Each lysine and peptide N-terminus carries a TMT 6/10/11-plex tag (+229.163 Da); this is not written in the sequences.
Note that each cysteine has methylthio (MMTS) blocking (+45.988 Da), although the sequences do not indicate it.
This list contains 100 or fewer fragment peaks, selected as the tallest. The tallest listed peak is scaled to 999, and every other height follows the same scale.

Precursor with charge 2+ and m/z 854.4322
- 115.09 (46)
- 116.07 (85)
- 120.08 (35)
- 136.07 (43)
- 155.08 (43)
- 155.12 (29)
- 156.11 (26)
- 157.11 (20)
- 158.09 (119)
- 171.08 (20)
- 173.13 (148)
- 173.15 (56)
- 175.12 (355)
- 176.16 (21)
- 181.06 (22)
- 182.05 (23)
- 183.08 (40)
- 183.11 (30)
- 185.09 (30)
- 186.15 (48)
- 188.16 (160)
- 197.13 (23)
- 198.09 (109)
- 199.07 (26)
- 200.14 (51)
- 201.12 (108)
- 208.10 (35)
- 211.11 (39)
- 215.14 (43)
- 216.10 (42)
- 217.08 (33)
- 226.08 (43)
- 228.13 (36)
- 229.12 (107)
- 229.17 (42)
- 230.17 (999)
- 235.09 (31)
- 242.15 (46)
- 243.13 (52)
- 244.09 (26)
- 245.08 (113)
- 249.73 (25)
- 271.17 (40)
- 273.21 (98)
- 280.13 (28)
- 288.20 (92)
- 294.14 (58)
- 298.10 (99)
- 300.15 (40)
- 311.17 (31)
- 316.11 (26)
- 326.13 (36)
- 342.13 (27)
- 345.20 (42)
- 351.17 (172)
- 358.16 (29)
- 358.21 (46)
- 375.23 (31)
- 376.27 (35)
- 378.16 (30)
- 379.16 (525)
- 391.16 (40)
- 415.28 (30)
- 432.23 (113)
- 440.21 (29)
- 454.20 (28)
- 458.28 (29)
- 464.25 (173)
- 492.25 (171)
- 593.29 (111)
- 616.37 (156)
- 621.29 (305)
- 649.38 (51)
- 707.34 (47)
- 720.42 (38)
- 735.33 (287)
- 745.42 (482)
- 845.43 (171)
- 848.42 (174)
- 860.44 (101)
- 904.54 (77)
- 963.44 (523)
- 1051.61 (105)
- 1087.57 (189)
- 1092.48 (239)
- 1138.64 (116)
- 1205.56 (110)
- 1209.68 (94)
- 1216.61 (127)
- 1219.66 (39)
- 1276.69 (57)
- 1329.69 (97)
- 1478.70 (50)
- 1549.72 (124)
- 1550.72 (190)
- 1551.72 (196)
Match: CIENLDELQSLR (high, 99%)
Modified residues: only the fixed ones
Calculated monoisotopic mass: 1706.8534 Da
Mass error: -2.1 ppm
Bonds covered: 11 of 11
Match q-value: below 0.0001
Order not fixed by the main ion series: none
Assignments: 157.11 [y1-H2O], 158.09 [y1-NH3], 173.13 [SL-CO internal], 175.12 [y1], 183.11 [SL-H2O internal], 198.09 [QS-H2O internal], 200.14 [NL-CO internal], 201.12 [SL internal], 215.14 [IE-CO internal], 216.10 [QS internal], 217.08 [DE-CO internal], 226.08 [EN-H2O internal], 228.13 [NL internal], 229.12 [LD internal], 230.17 [whole tag], 242.15 [LQ internal], 243.13 [IE internal], 244.09 [EN internal], 245.08 [DE internal], 271.17 [y2-NH3], 288.20 [y2], 351.17 [a1], 358.16 [LDE internal], 358.21 [y3-NH3], 375.23 [y3], 379.16 [b1], 464.25 [a2], 492.25 [b2], 593.29 [a3], 616.37 [y5], 621.29 [b3], 707.34 [a4], 735.33 [b4], 745.42 [y6], 845.43 [precursor-H2O²⁺], 848.42 [b5], 860.44 [y7], 963.44 [b6], 1087.57 [y9], 1092.48 [b7], 1205.56 [b8], 1216.61 [y10], 1329.69 [y11]

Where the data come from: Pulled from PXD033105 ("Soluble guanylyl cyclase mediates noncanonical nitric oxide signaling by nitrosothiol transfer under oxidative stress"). The study covers Mus musculus and Rattus norvegicus. Enzyme used for proteolysis: trypsin. The mass spectrometer was Q Exactive HF.